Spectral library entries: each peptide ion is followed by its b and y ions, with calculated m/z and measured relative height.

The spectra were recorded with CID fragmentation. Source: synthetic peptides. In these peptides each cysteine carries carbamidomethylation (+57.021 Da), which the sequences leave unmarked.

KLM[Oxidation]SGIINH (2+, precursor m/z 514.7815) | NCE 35
156.077, 517 <y_1>; 242.186, 121 <b_2>; 248.648, 17 <y_4++>; 270.120, 534 <y_2>
383.204, 327 <y_3>; 389.222, 103 <b_3>; 394.192, 34 <y_7++>; 437.247, 17 <b_8++>
450.734, 241 <y_8++>; 476.254, 69 <b_4>; 496.288, 103 <y_4>; 533.275, 34 <b_5>
553.309, 138 <y_5>; 640.341, 413 <y_6>; 646.359, 396 <b_6>; 759.443, 689 <b_7>
787.377, 431 <y_7>; 873.486, 999 <b_8>; 900.461, 448 <y_8>

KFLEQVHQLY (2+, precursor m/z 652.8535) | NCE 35
276.171, 20 <b_2>; 295.165, 40 <y_2>; 389.255, 30 <b_3>; 423.224, 40 <y_3>
441.745, 100 <b_7++>; 505.775, 779 <b_8++>; 518.297, 50 <b_4>; 560.283, 200 <y_4>
562.317, 999 <b_9++>; 588.806, 20 <y_9++>; 659.351, 10 <y_5>; 745.424, 160 <b_6>
787.410, 60 <y_6>; 882.483, 370 <b_7>; 916.452, 60 <y_7>; 1010.542, 110 <b_8>
1029.536, 90 <y_8>; 1176.605, 130 <y_9>

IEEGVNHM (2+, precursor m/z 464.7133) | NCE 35
243.134, 539 <b_2>; 250.618, 10 <y_4++>; 287.117, 10 <y_2>; 343.650, 10 <y_6++>
372.177, 140 <b_3>; 390.188, 40 <b_7++>; 401.160, 100 <y_3>; 408.171, 30 <y_7++>
429.198, 50 <b_4>; 500.229, 60 <y_4>; 528.266, 50 <b_5>; 557.250, 240 <y_5>
686.293, 999 <y_6>; 779.368, 20 <b_7>; 815.335, 100 <y_7>

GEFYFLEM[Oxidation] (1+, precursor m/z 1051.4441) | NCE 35
334.140, 30 <b_3>; 408.180, 130 <y_3>; 497.203, 30 <b_4>; 555.248, 240 <y_4>
644.271, 160 <b_5>; 718.312, 180 <y_5>; 757.356, 739 <b_6>; 865.380, 210 <y_6>
886.398, 999 <b_7>

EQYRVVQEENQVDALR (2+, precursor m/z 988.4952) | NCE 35
359.240, 544 <y_3>; 474.267, 76 <y_4>; 516.759, 51 <b_8++>; 537.265, 13 <y_9++>
573.336, 38 <y_5>; 577.273, 114 <b_4>; 601.294, 63 <y_10++>; 638.302, 25 <b_10++>
676.341, 51 <b_5>; 701.394, 76 <y_6>; 702.331, 38 <b_11++>; 775.410, 114 <b_6>
778.413, 51 <y_13++>; 809.379, 38 <b_13++>; 815.437, 303 <y_7>; 844.897, 190 <b_14++>
859.945, 76 <y_14++>; 901.439, 13 <b_15++>; 903.468, 126 <b_7>; 923.974, 923 <y_15++>
944.480, 480 <y_8>; 1032.511, 291 <b_8>; 1073.522, 114 <y_9>; 1161.553, 266 <b_9>
1201.581, 152 <y_10>; 1275.596, 63 <b_10>; 1300.649, 202 <y_11>; 1399.718, 202 <y_12>
1403.655, 63 <b_11>; 1502.723, 63 <b_12>; 1617.750, 999 <b_13>; 1688.787, 38 <b_14>
1801.871, 114 <b_15>

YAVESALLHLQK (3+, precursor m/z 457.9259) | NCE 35
147.113, 10 <y_1>; 235.108, 220 <b_2>; 334.176, 30 <b_3>; 376.245, 30 <y_6++>
388.255, 20 <y_3>; 411.763, 50 <y_7++>; 519.801, 170 <y_9++>; 525.314, 50 <y_4>
550.251, 20 <b_5>; 569.335, 999 <y_10++>; 604.854, 370 <y_11++>; 613.332, 20 <b_11++>
621.288, 20 <b_6>; 638.398, 50 <y_5>; 734.372, 10 <b_7>; 751.482, 40 <y_6>
909.552, 20 <y_8>

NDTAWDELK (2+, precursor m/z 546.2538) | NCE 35
230.077, 450 <b_2>; 260.197, 80 <y_2>; 331.125, 150 <b_3>; 389.239, 60 <y_3>
402.162, 140 <b_4>; 431.719, 20 <y_7++>; 489.232, 70 <y_8++>; 504.266, 270 <y_4>
588.241, 110 <b_5>; 690.346, 709 <y_5>; 703.268, 50 <b_6>; 761.383, 669 <y_6>
832.311, 50 <b_7>; 862.430, 999 <y_7>; 945.395, 80 <b_8>; 977.457, 40 <y_8>

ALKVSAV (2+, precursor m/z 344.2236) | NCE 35
118.086, 80 <y_1>; 185.128, 310 <b_2>; 189.123, 40 <y_2>; 276.155, 20 <y_3>
285.684, 20 <b_6++>; 308.705, 20 <y_6++>; 313.223, 20 <b_3>; 375.224, 60 <y_4>
412.292, 20 <b_4>; 499.324, 50 <b_5>; 503.319, 999 <y_5>; 570.361, 360 <b_6>
616.403, 40 <y_6>

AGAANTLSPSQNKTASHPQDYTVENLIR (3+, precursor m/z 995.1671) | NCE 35
486.231, 20 <b_6>; 504.280, 10 <y_8++>; 515.330, 50 <y_4>; 599.315, 30 <b_7>
625.822, 10 <y_10++>; 644.373, 30 <y_5>; 674.349, 140 <y_11++>; 686.347, 20 <b_8>
742.878, 20 <y_12++>; 743.441, 40 <y_6>; 783.400, 10 <b_9>; 786.394, 30 <y_13++>
818.906, 120 <b_17++>; 821.913, 40 <y_14++>; 844.489, 60 <y_7>; 867.432, 70 <b_18++>
872.437, 60 <y_15++>; 931.461, 60 <b_19++>; 936.484, 50 <y_16++>; 1007.552, 160 <y_8>
1057.535, 20 <y_18++>; 1070.506, 20 <b_21++>; 1101.051, 30 <y_19++>; 1112.533, 20 <b_12>
1121.030, 10 <b_22++>; 1122.579, 70 <y_9>; 1149.577, 999 <y_20++>; 1170.564, 20 <b_23++>
1193.093, 949 <y_21++>; 1235.086, 50 <b_24++>; 1240.628, 50 <b_13>; 1249.635, 330 <y_22++>
1250.638, 210 <y_10>; 1292.107, 60 <b_25++>; 1300.159, 150 <y_23++>; 1341.676, 10 <b_14>
1347.690, 350 <y_11>; 1348.649, 330 <b_26++>; 1357.181, 90 <y_24++>; 1405.191, 40 <b_27++>
1412.713, 20 <b_15>; 1484.749, 30 <y_12>; 1499.745, 20 <b_16>; 1571.781, 20 <y_13>
1636.804, 50 <b_17>; 1642.818, 20 <y_14>; 1743.866, 10 <y_15>